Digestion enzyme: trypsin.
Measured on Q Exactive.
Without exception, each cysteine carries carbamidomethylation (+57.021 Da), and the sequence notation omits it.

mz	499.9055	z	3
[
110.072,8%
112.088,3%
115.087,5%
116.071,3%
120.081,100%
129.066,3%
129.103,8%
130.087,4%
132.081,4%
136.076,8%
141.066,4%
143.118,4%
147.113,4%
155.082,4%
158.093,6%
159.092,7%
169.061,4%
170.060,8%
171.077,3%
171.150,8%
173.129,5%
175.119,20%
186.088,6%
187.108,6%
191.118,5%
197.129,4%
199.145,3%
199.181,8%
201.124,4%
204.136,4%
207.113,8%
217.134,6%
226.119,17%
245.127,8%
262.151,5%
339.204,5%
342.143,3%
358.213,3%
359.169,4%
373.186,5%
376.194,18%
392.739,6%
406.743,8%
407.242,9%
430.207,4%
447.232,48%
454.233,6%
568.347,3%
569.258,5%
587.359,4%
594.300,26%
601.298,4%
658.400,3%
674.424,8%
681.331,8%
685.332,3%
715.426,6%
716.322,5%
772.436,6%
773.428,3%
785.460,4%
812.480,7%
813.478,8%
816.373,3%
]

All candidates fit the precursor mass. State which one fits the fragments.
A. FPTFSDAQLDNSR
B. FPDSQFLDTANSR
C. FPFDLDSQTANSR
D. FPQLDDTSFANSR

Pick D, FPQLDDTSFANSR.

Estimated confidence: 99%
Assigned peaks:
120.081 immonium F
447.232 y(4)+
594.300 y(5)+
175.119 y(1)+
376.194 y(3)+
226.119 internal PQ
681.331 y(6)+
245.127 b(2)+
158.093 y(1)-NH3+
186.088 internal AN
217.134 a(2)+
716.322 b(6)+
339.204 internal PQL
569.258 internal PQLDD
262.151 y(2)+
373.186 b(3)+
430.207 y(4)-NH3+
359.169 y(3)-NH3+
601.298 b(5)+
112.088 immonium R-NH3